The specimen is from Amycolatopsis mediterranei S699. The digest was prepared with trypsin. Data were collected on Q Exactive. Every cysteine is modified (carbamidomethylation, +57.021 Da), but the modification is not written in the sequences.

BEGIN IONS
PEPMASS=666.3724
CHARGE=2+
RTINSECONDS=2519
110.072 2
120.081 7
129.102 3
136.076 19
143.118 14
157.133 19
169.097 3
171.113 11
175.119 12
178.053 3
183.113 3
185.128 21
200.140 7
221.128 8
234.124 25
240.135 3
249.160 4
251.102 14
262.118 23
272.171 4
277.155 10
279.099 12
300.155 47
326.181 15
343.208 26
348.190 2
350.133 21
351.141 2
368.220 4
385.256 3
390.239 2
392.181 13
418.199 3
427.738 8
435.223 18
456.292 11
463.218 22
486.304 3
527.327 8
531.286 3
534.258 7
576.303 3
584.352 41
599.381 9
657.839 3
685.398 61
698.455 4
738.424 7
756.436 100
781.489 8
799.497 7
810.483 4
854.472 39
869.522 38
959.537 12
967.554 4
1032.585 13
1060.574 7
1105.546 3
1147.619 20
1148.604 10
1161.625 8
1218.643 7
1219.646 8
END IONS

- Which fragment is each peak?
  imm(Y)	136.076
a2	157.133
internal-PA	169.097
y1	175.119
b2	185.128
internal-YL-CO	249.160
internal-DY-CO	251.102
internal-YL	277.155
internal-DY	279.099
b3	300.155
y3-NH3	326.181
y3	343.208
internal-YLA	348.190
internal-ADY	350.133
internal-DYL	392.181
a4	435.223
y4	456.292
b4	463.218
y5	527.327
b5	576.303
y6	584.352
y7	685.398
y8-H2O	738.424
y8	756.436
y9	869.522
y10	1032.585
y11	1147.619
y12	1218.643
y12 13C	1219.646

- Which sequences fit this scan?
  IADYLATGALPAR
Match confidence: 99%
Further peaks fit a co-eluting peptide: AVTTCTVLTLPR, charge 2, m/z 666.37; its peaks: b2 171.113, y2 272.171, y3 385.256, y4 486.304, y6 698.455, y8 959.537, b10 1060.574, y10 1161.625